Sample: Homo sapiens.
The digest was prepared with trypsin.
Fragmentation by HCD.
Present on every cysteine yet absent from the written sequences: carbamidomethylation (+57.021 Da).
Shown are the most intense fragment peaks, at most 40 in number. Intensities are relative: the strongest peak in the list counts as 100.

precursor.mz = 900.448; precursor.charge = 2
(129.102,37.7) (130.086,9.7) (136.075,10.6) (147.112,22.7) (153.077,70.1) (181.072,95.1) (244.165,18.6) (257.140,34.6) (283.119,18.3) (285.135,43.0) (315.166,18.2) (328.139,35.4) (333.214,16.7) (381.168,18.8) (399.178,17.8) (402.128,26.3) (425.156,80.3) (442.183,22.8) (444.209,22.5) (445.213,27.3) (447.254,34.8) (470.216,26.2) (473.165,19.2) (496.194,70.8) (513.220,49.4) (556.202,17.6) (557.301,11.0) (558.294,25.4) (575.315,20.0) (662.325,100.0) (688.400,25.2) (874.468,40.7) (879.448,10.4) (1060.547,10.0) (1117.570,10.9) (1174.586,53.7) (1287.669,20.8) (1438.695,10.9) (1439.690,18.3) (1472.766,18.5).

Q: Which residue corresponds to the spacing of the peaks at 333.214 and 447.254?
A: Peak-to-peak difference 114.040; matches asparagine (N), residue mass 114.043.

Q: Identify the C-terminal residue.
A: Lysine (K)

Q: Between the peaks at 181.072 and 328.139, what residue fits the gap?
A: They sit 147.067 apart, and that matches phenylalanine (F) (residue mass 147.068).

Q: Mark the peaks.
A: 181.07: b1, 425.16: b3-NH3, 496.19: b4-NH3, 153.08: a1, 1174.59: y11, 513.22: b4, 874.47: y8, 129.10: y1-H2O, 328.14: b2, 447.25: y4, 558.29: y5-NH3, 688.40: y6, 442.18: b3, 147.11: y1, 1287.67: y12, 575.32: y5, 1472.77: y14, 333.21: y3, 557.30: y5-H2O, 1117.57: y10, 1060.55: y9, 130.09: y1-NH3

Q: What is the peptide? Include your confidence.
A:
  (carb)-HFNALGGWGELQNSVK: 99%

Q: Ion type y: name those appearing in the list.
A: y1, y3, y4, y5, y6, y8, y9, y10, y11, y12 and y14.

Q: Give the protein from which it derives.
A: Leukotriene A-4 hydrolase (LTA4H, P09960), residues 340 to 355.

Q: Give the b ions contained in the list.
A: b1, b2, b3 and b4.